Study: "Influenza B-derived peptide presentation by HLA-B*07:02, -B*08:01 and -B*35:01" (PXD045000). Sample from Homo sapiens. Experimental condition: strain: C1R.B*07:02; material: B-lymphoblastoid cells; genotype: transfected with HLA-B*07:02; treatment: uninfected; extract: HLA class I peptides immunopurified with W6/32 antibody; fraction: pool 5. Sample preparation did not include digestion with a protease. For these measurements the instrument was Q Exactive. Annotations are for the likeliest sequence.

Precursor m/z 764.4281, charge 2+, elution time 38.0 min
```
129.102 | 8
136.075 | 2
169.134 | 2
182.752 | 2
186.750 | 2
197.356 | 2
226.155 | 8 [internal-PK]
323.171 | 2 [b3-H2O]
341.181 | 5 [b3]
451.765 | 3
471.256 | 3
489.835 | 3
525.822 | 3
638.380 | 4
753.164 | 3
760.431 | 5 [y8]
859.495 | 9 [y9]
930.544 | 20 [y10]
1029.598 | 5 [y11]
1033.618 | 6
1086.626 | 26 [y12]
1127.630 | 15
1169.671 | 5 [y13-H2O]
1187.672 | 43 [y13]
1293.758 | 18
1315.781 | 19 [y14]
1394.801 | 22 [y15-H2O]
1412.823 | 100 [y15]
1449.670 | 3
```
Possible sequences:
* DPKTGVAVARAVGSVT (prob. 99%)
Modifications: none
Molecular formula: C65H114N20O22
Explained intensity: 78%
Measured neutral mass: 1526.842 Da